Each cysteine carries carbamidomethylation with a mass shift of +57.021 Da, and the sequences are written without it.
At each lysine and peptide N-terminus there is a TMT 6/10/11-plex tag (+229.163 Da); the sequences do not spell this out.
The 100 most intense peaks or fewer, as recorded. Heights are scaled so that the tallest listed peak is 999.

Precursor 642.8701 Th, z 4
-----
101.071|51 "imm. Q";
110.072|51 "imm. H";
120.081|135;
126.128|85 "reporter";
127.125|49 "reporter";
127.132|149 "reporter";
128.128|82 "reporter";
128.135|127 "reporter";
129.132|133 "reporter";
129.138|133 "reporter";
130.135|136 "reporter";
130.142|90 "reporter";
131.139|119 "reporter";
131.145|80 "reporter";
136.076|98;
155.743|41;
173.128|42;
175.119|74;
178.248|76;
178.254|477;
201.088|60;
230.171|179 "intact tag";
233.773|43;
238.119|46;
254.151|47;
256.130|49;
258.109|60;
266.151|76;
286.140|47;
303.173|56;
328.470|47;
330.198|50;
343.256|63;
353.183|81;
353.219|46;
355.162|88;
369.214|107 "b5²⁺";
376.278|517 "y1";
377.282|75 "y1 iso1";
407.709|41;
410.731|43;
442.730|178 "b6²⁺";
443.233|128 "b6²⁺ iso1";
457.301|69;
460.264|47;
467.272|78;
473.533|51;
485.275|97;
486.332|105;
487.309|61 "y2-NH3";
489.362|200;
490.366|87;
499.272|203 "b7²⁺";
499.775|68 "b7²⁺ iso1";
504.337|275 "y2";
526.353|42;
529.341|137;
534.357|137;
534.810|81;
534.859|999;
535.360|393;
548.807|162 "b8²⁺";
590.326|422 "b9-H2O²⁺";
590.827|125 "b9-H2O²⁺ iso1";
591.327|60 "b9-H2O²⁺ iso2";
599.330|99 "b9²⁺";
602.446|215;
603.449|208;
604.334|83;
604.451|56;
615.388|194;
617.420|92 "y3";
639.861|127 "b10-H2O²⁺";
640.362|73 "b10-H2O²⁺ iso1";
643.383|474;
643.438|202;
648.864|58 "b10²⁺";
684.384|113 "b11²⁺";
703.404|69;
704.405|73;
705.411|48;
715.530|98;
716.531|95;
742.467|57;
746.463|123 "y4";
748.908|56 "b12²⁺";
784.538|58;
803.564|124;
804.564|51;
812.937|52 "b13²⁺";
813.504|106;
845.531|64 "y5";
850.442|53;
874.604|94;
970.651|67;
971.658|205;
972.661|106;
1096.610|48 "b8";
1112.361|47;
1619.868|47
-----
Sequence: GIAHEM(+15.99)LVTVAEQVVEIQK
Certainty: very strong, 98%
Alternatives: n/a
PTMs: oxidation on M6 | Monoisotopic mass: 2567.4399 Da | Precursor mass error: +4.4 ppm | Share of listed intensity explained: 40% | Bond coverage: 14 of 18 | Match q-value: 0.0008 | From protein: Uridylate kinase (pyrH, Q24UF9) | Organism: Desulfitobacterium hafniense | Neutral mass: 2567.451 Da | Order not shown by the fragments: G1-E5

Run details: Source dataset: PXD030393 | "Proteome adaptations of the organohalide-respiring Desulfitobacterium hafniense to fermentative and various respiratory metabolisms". Origin (species): Desulfitobacterium hafniense DCB-2. Sample details: strain: DCB-2; material: cells; extract: OFF-Gel peptide fraction; fraction: 03. Proteins were digested with trypsin. Tandem mass spectra were obtained on Orbitrap Fusion Lumos by means of HCD fragmentation.